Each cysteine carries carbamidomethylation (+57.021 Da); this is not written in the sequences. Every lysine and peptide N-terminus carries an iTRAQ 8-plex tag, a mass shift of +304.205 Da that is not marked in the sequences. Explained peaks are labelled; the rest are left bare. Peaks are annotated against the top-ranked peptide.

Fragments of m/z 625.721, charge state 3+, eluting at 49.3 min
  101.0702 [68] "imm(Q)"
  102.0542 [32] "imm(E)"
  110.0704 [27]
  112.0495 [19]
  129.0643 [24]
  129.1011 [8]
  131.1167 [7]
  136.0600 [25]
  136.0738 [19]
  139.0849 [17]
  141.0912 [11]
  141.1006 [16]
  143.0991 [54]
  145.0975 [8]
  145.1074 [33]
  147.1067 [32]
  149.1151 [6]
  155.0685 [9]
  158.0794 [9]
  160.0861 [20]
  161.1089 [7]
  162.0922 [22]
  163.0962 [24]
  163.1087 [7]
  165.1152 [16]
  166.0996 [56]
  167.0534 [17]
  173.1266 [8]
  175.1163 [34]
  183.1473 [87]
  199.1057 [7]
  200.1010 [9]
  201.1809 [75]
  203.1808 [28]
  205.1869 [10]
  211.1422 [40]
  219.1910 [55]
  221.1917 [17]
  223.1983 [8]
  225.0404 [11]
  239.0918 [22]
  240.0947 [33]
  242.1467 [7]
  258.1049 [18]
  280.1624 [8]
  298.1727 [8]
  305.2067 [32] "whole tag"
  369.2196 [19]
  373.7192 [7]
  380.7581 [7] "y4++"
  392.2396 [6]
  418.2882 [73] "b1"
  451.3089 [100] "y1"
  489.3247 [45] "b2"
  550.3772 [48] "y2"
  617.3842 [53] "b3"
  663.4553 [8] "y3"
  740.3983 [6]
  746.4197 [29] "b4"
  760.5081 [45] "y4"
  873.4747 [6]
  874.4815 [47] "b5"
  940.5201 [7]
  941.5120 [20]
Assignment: LAQEQIQPLVK, probability 90%
Chemical formula: C71[13C]14H147N21[15N]2O23
Theoretical neutral mass: 1874.1451 Da
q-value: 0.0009

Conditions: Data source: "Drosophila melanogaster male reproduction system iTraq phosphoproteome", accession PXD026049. Sample species: Drosophila melanogaster. Male reproductive systems (testis, accessory gland, ejaculatory duct and bulb) dissected; proteins extracted, digested, iTRAQ-labelled, phosphopeptides enriched with TiO2; LC-MS/MS on Q Exactive HF. Recorded for this sample: material: male reproductive system (testis, accessory gland, ejaculatory duct, ejaculatory bulb); extract: TiO2 phosphopeptide enrichment; mixed conditions: Wolbachia wMel-infected and uninfected males, 3 replicates each. The enzyme used for digestion was trypsin. Acquisition details: instrument Q Exactive HF, fragmentation HCD.